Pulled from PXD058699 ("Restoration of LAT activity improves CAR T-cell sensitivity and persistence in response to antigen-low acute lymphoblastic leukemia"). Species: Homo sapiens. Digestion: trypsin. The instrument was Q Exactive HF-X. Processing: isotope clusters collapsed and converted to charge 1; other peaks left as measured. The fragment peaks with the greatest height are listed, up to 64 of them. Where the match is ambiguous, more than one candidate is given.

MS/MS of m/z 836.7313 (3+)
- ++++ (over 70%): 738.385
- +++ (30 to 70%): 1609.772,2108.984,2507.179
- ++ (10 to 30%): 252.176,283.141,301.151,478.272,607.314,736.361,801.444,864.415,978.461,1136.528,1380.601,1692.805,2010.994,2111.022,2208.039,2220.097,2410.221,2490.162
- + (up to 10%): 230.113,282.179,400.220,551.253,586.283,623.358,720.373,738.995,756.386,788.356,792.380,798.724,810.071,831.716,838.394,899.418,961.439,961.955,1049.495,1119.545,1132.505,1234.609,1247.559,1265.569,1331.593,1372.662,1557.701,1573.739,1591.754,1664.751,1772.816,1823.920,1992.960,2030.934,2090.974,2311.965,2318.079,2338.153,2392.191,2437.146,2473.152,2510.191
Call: ATQVGEK(+4)T(ph)PK(+4)DESANQEEPEAR(+6) (confidence 99%)
Modifications: a SILAC label on K7, phosphorylation on T8, a SILAC label on K10 and a heavy SILAC label on R22; Chemical formula: C92[13C]6H153[2H]8N30O44P; Precursor mass error: -0.1 ppm; Explained intensity: 55%; Bonds covered: 15 of 21; From protein: Vasodilator-stimulated phosphoprotein (VASP, P50552); Species: Homo sapiens; Order not fixed by the main ion series: T2-Q3, G5-E6, K7-T8, P9-K10, P19-E20, A21-R22
Identified fragments:
- y14, 1609.772
- y18, 2108.984
- y15-H3PO4, 1692.805
- y18-H3PO4, 2010.994
- y4, 478.272
- y6, 736.361
- y19, 2208.039
- y8, 978.461
- b3-H2O, 283.141
- y12, 1380.601
- b3, 301.151
- y5, 607.314
- y7, 864.415
- b8-H3PO4, 801.444
- y2, 252.176
- y10, 1136.528
- y20-H2O, 2318.079
- y14-H2O, 1591.754
- y9, 1049.495
- y18-H2O, 2090.974
- y11, 1265.569
- b4, 400.220
- y21, 2437.146
- y8-NH3, 961.439
- b6, 586.283
- y16^2, 961.955
- b8, 899.418
- b18, 2030.934
- int. TQ, 230.113
- y11-H2O, 1247.559
- b12, 1372.662
- b16, 1772.816